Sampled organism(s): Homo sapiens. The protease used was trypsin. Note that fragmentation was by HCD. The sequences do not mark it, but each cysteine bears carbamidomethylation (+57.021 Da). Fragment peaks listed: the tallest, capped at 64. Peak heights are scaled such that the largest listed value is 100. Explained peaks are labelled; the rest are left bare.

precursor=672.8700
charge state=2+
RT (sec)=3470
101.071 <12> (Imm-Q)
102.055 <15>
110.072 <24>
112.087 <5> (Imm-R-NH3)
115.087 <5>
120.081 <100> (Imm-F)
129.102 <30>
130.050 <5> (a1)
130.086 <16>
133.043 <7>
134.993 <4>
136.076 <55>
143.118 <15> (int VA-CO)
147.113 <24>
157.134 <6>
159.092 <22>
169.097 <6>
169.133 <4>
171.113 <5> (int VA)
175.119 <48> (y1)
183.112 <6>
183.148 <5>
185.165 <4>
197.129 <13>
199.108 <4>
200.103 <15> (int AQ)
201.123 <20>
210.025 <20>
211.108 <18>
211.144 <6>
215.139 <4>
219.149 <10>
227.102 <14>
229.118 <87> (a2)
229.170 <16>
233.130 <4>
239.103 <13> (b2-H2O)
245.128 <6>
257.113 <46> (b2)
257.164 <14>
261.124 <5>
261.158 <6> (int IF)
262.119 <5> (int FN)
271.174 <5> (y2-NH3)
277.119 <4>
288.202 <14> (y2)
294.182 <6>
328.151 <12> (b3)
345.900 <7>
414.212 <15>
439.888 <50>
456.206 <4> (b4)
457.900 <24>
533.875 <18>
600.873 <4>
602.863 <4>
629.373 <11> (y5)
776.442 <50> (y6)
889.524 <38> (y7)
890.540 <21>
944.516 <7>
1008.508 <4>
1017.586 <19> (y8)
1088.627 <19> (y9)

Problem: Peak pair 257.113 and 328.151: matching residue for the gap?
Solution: The gap is 71.038, which matches alanine (A), residue mass 71.037.

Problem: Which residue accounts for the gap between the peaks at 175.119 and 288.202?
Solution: It works out to 113.083, which fits leucine or isoleucine (L/I) (residue mass 113.084).

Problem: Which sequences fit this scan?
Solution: [Acetyl]-DVAQIFNNILR [99%]

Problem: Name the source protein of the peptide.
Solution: Calcium-binding protein 39 (CAB39, Q9Y376), residues 97 to 107.

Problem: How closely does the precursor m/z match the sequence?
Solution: Referenced to the computed m/z of 672.8672, the error is +4.2 ppm.